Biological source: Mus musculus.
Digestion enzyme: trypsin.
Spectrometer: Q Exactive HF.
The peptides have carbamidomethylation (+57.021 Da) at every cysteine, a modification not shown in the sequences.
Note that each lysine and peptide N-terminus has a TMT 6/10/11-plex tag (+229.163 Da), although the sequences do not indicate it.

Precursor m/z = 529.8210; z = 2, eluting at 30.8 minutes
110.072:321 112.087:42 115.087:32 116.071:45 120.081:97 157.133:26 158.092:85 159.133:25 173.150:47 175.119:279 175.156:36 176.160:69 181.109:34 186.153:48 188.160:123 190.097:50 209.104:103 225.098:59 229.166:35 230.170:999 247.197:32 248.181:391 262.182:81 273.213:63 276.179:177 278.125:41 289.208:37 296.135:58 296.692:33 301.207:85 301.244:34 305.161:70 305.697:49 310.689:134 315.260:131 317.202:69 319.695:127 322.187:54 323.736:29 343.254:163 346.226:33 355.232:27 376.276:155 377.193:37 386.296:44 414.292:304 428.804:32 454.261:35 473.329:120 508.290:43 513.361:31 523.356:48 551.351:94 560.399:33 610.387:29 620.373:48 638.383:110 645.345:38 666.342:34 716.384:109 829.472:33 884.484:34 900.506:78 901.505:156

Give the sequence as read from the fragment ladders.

Since the precursor at m/z 529.8210 has charge 2+, its neutral mass is 1057.627 Da.

y series read C-terminus first; origin at water plus a proton (19.018):
y1 175.119: +156.101 = R
y2 322.187: +147.068 = F
y4 508.290: +186.103 = a gap consistent with S + V
y5 645.345: +137.055 = H
y6 716.384: +71.039 = A
How far from the last y ion to MH+? 342.25 = L/I with the terminal +229.16

b ions, from the N-terminus, starting at a proton (1.007):
b1 343.254: +342.247 = L/I with the terminal +229.16
b2 414.292: +71.038 = A
b3 551.351: +137.059 = H
b4 638.383: +87.032 = S
MH+ less water exceeds the last b ion by 402.24, corresponding to an unassigned stretch

From b 638.383, y 322.187 and the neutral mass: 99.07 = V

Answer: the peptide is IAHSVFR, with calculated mass 1057.624 Da. Telling L from I takes more than these masses.

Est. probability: 0.99
Explained peaks: imm H 110.072; imm R-NH3 112.087; imm F 120.081; y1-NH3 158.092; y1 175.119; cleaved tag 230.170; int. AHS-H2O 278.125; int. AHS 296.135; y2-NH3 305.161; b4-H2O²⁺ 310.689; a1 315.260; b4²⁺ 319.695; y2 322.187; b1 343.254; a2 386.296; b2 414.292; y4 508.290; a3 523.356; b3 551.351; a4 610.387; b4-H2O 620.373; b4 638.383; y5 645.345; y6 716.384